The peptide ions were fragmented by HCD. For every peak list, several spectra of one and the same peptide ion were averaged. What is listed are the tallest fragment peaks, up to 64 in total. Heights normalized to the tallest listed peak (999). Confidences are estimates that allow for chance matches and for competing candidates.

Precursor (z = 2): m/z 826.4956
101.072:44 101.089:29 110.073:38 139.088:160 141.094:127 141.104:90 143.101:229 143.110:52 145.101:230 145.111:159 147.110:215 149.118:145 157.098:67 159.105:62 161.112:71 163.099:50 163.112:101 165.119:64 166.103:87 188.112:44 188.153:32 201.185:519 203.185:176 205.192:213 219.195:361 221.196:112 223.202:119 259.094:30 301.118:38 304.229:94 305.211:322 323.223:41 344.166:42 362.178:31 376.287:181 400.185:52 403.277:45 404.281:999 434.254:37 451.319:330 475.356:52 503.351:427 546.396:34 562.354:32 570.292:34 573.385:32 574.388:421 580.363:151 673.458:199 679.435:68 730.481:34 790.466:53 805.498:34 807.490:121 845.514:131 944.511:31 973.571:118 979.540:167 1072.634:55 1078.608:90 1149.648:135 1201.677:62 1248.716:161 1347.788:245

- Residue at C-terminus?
  It is lysine (K).

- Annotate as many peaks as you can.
  451.319 y1 +K(+304.21), 580.363 y2 +E, 679.435 y3 +V, 807.490 y4 +Q, 979.540 y6 +GD, 1078.608 y7 +V, 1149.648 y8 +A, 1248.716 y9 +V, 404.281 b1 +(+304.21)-V, 503.351 b2 +V, 574.388 b3 +A, 673.458 b4 +V, 730.481 b5 +G, 845.514 b6 +D, 973.571 b7 +Q, 1072.634 b8 +V, 1201.677 b9 +E, 562.354 y2-H2O, 790.466 y4-NH3, 376.287 a1, 475.356 a2, 546.396 a3, 157.098 internal-VG, 301.118 internal-GDQ, 400.185 internal-VGDQ, 101.072 immonium Q, 305.211 tag ion

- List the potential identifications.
  (+304.21)-VVAVGDQVEK(+304.21)
Conf.: very strong
Could also be: none found